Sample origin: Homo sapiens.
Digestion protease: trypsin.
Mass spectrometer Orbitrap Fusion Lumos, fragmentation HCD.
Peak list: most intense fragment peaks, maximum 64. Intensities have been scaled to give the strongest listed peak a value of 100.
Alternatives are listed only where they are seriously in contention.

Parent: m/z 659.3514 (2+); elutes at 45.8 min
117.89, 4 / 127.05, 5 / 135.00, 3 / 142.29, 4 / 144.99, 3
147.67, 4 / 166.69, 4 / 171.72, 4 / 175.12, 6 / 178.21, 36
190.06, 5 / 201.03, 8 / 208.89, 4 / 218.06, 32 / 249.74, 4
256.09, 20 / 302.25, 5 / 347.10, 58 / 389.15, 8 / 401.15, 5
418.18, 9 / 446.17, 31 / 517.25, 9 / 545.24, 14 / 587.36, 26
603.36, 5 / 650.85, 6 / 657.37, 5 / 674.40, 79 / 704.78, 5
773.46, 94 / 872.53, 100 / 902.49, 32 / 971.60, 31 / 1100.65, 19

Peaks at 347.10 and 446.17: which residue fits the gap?
The step is 99.07; valine (V) has residue mass 99.07 and matches it.

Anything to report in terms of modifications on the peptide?
Reportable modification: yes; carbamidomethylation on C2 and a diglycine remnant of ubiquitin on K9.

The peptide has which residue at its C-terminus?
It is arginine (R).

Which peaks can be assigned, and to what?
{"y1+ +R": 175.12, "y4+ +GK[+114.0429]L": 587.36, "y5+ +S": 674.40, "y6+ +V": 773.46, "y7+ +V": 872.53, "y8+ +V": 971.60, "y9+ +E": 1100.65, "b2+ +GC[+57.0215]": 218.06, "b3+ +E": 347.10, "b4+ +V": 446.17, "b5+ +V": 545.24, "y5-NH3+": 657.37, "a2+": 190.06, "a4+": 418.18, "a5+": 517.25, "internal C[+57.0215]EV": 389.15}

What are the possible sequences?
GC[+57.0215]EVVVSGK[+114.0429]LR
Estimated probability: 99%

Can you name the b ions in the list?
b2, b3, b4 and b5.